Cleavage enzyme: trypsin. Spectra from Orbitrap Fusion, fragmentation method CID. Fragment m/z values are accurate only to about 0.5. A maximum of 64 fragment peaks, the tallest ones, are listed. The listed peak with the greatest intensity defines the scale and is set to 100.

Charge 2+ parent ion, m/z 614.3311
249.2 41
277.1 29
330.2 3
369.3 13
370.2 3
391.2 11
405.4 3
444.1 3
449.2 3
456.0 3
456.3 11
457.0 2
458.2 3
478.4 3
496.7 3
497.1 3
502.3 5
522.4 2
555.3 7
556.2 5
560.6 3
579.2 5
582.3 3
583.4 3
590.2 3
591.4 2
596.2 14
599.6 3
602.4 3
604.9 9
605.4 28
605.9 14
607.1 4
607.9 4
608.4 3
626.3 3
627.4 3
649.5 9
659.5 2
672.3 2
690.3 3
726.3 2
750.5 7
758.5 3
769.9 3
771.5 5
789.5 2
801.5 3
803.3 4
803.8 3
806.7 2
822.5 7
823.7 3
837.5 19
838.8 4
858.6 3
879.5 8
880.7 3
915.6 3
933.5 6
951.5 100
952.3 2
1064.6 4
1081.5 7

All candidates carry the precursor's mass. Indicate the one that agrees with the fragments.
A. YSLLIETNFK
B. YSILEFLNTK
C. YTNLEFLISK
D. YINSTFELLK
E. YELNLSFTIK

The answer is D. How many b and y ions match? 3 for A, 3 for B, 3 for C, 12 for D and 3 for E.

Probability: 99%
Peak labels:
  249.2 a2
  277.1 b2
  391.2 b3
  478.4 b4
  502.3 y4
  579.2 b5
  605.4 precursor-H2O^2
  649.5 y5
  726.3 b6
  750.5 y6
  837.5 y7
  933.5 y8-H2O
  951.5 y8
  1081.5 b9